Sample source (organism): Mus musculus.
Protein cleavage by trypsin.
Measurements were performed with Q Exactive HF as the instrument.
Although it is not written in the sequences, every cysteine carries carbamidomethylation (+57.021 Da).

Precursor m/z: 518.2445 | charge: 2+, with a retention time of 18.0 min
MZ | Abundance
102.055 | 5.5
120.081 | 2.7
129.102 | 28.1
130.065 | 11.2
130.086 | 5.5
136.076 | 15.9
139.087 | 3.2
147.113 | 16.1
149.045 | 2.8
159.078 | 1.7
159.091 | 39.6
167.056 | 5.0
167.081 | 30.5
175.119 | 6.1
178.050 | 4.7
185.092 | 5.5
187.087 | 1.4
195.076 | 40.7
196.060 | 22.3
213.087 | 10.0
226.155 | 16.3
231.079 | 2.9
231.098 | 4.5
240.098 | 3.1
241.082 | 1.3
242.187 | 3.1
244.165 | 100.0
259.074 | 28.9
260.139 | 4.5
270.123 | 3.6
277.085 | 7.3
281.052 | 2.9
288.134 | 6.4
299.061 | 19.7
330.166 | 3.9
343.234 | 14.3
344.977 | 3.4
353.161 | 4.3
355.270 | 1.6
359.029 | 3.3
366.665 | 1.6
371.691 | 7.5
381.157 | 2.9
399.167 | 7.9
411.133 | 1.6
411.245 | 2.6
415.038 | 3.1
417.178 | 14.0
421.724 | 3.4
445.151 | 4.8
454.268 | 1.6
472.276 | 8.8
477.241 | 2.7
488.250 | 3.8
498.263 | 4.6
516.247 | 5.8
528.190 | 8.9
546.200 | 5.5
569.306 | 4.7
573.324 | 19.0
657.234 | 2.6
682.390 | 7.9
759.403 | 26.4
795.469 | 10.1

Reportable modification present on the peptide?
Yes, as follows: oxidation on M2.

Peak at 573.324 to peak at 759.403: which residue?
Subtraction gives 186.079, which matches the residue mass of tryptophan (W) (186.079).

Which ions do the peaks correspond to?
- y1 +K, 147.113
- y2 +P, 244.165
- y3 +V, 343.234
- y4 +E, 472.276
- y5 +T, 573.324
- y6 +W, 759.403
- b2 +EM[+15.9949], 277.085
- y1-H2O, 129.102
- y1-NH3, 130.086
- y2-H2O, 226.155
- y4-H2O, 454.268
- y6-NH3²⁺, 371.691
- b2-CH4SO, 213.087
- b2-H2O, 259.074
- b3-CH4SO, 399.167
- b3-H2O, 445.151
- b4-H2O, 546.200
- a1, 102.055
- internal-TE, 231.098
- internal-WT-CO, 260.139
- internal-WT-H2O, 270.123
- internal-WT, 288.134
- internal-TEV, 330.166
- internal-WTE, 417.178
- internal-WTEV, 516.247
- W immonium, 159.091

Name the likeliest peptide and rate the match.
EM[+15.9949]WTEVPK (99%)

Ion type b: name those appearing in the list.
b2.

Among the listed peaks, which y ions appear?
y1, y2, y3, y4, y5 and y6.

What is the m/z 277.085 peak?
m/z 277.085 is identified as b2, representing the first 2 residues (EM), charge 1+.

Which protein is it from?
Small nuclear ribonucleoprotein Sm D2 (Snrpd2, P62317), residues 72 to 79.